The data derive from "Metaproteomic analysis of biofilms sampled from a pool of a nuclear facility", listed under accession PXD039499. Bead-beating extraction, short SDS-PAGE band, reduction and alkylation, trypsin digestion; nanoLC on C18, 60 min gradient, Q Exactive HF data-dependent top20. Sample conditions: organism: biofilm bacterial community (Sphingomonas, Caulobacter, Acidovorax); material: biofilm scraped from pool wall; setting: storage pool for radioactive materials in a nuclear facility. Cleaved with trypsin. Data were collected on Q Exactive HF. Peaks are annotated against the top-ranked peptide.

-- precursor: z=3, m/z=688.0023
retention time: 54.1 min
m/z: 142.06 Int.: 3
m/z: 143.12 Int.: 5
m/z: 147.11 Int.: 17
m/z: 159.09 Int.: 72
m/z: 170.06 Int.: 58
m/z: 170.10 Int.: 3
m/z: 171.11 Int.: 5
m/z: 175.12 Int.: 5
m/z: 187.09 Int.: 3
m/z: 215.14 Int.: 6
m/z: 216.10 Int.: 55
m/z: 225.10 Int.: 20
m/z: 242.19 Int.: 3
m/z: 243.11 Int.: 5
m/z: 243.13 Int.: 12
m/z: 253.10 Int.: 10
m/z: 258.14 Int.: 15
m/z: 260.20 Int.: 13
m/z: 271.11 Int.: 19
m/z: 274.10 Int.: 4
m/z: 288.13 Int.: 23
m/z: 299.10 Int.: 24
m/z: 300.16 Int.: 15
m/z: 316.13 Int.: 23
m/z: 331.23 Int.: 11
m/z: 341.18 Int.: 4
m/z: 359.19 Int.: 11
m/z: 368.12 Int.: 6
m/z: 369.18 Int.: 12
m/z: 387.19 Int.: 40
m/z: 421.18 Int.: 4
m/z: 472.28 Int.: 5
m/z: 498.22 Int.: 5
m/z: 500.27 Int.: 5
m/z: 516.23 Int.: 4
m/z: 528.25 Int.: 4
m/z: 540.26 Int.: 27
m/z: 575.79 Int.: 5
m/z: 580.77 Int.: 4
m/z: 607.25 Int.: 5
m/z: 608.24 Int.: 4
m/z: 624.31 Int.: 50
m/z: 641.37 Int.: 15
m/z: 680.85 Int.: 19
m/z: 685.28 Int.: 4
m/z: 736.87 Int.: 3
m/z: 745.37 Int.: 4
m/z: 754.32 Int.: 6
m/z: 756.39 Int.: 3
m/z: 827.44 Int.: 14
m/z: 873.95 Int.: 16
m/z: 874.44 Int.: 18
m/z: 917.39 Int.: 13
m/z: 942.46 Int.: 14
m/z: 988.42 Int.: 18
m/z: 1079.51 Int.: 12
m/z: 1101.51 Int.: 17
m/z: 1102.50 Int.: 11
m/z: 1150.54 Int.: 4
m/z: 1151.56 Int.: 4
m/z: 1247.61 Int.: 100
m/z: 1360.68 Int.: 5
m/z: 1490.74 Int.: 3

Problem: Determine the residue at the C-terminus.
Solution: Lysine, i.e. K.

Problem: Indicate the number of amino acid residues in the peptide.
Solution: It contains 18 residues.

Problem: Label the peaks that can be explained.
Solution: y1 at 147.11, y2 at 260.20, y3 at 331.23, y5 at 641.37, y6 at 756.39, y7 at 827.44, y8 at 942.46, y9 at 1079.51, y9++ at 540.26, y10 at 1150.54, y10++ at 575.79, y11 at 1247.61, y11++ at 624.31, y12 at 1360.68, y12++ at 680.85, y13++ at 745.37, b2 at 316.13, y2-H2O at 242.19, a2 at 288.13, int GI-CO at 143.12, int GI at 171.11, int IE-CO at 215.14, int IE at 243.13, int SGI at 258.14, int ESG at 274.10, int GIE at 300.16, int ESGI at 387.19, int PAHD at 421.18, int PAHDAD at 607.25, imm(W) at 159.09

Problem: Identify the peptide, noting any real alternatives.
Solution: WESGIEIPAHDADFYALK
Est. probability: 99%